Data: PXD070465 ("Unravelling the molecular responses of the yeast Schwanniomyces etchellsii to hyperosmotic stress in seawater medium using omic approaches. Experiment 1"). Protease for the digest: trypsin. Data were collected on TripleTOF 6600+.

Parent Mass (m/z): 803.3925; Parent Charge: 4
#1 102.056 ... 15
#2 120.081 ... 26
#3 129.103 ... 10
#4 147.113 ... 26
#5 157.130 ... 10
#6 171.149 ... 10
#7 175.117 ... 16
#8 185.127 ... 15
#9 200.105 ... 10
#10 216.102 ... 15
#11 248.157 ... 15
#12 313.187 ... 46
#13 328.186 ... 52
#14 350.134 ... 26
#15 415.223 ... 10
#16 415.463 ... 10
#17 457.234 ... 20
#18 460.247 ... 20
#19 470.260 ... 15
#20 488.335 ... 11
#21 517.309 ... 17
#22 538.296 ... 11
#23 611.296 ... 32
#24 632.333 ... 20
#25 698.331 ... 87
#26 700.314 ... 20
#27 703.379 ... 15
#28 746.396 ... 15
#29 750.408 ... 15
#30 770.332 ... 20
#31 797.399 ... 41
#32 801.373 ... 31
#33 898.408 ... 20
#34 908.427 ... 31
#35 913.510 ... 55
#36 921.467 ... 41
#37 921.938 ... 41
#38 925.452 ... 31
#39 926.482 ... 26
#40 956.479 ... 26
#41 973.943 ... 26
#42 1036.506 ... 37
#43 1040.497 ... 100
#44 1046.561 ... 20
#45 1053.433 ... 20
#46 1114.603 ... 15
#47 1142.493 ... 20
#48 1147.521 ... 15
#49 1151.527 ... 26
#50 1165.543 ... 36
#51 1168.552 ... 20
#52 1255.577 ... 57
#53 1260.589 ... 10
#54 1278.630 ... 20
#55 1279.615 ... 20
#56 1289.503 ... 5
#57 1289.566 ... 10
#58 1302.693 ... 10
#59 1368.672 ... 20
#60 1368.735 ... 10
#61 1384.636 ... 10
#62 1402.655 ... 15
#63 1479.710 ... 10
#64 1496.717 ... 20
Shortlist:
* LAQFGSDLITEHSSDIQLSQDQVSSEFTK - 99%
Calculated mass: 3209.5364 Da
Precursor mass error: +1.4 ppm
Matched intensity: 49%
Backbone bonds with an ion: 16 of 28
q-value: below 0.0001
Neutral mass: 3209.541 Da
Residues the ladder does not order: L1-A2, G5-T10, E11-D15, S25-F27
Ions assigned: 1040.497 = y9, 698.331 = y6, 1255.577 = y11, 313.187 = b3, 797.399 = y7, 921.938 = b17(2+), 611.296 = y5, 801.373 = b15(2+), 908.427 = y8-17, 925.452 = y8, 120.081 = imm. F, 147.113 = y1, 1151.527 = y10-17, 460.247 = b4, 1046.561 = b10, 1168.552 = y10, 1368.672 = y12, 1496.717 = y13, 102.056 = imm. E, 185.127 = b2, 248.157 = y2, 470.260 = int. DIQL, 129.103 = y1-18, 1479.710 = y13-17